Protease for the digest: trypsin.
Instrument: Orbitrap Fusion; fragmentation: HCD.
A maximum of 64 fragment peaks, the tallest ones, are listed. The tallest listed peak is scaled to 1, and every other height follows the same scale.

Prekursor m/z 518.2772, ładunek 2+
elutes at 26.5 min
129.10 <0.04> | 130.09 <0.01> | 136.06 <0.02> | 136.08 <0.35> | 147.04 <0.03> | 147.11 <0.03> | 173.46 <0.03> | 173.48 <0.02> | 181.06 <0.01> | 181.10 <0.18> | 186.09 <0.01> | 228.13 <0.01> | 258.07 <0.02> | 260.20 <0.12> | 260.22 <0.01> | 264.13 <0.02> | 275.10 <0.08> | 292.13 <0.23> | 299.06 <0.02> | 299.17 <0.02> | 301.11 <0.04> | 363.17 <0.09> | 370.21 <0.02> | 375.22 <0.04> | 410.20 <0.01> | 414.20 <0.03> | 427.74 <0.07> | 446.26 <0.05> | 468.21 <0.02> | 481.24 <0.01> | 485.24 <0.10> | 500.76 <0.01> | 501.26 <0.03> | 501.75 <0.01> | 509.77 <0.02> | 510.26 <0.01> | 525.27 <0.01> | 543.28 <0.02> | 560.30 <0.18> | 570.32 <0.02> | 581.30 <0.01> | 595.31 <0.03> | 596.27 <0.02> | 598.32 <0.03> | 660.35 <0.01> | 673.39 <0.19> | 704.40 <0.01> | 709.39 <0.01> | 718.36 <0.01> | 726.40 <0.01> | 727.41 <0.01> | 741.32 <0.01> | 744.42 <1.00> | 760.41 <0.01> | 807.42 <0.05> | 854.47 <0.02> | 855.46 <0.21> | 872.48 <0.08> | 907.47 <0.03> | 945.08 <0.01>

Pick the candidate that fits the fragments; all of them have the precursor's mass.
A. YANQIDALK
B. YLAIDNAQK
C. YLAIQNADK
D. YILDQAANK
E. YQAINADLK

(E)
Matches (b and y ions) = 4 for A, 2 for B, 2 for C, 2 for D and 10 for E.

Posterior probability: 0.99
Fragment annotation: 129.10 -> y_1-H2O; 130.09 -> y_1-NH3; 136.08 -> imm. Y; 147.11 -> y_1; 186.09 -> int(NA); 228.13 -> int(IN); 260.20 -> y_2; 264.13 -> a_2; 275.10 -> b_2-NH3; 292.13 -> b_2; 299.17 -> int(AIN); 301.11 -> int(NAD); 363.17 -> b_3; 370.21 -> int(AINA); 375.22 -> y_3; 414.20 -> int(INAD); 427.74 -> y_8-H2O++; 446.26 -> y_4; 509.77 -> prec-NH3++; 543.28 -> y_5-NH3; 560.30 -> y_5; 673.39 -> y_6; 744.42 -> y_7; 854.47 -> y_8-H2O; 855.46 -> y_8-NH3; 872.48 -> y_8